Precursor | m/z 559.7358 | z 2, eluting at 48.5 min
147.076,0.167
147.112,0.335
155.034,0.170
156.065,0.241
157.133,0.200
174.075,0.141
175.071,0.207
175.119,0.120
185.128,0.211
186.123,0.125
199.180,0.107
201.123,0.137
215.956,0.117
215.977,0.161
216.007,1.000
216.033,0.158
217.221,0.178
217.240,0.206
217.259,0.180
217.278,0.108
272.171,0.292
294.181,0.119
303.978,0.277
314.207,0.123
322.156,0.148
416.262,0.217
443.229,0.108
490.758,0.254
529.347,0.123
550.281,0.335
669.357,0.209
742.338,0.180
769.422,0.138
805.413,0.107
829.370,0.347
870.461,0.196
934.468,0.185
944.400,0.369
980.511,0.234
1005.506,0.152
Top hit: SSDSFDDAFK
Conf.: 0.99
PTMs: none | Chemical formula: C48H67N11O20 | Theoretical neutral mass: 1117.4564 Da | Intensity explained: 21% | Bond coverage: 5 of 9 | Organism: Bos taurus
Ions assigned:
147.076: a2
147.112: y1
175.071: b2
294.181: y2
742.338: y6
829.370: y7
944.400: y8
Probably co-isolated: LAEEM[Oxidation]LGLAR (2+, m/z 559.80): y1 175.119, b2 185.128, y4 416.262, y5 529.347, y8 934.468, y9 1005.506

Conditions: The biological material was derived from Bos taurus. Recorded for this sample: material: hypothalamic arcuate nucleus. Enzyme used for proteolysis: trypsin. Instrument: Q Exactive HF; fragmentation: HCD.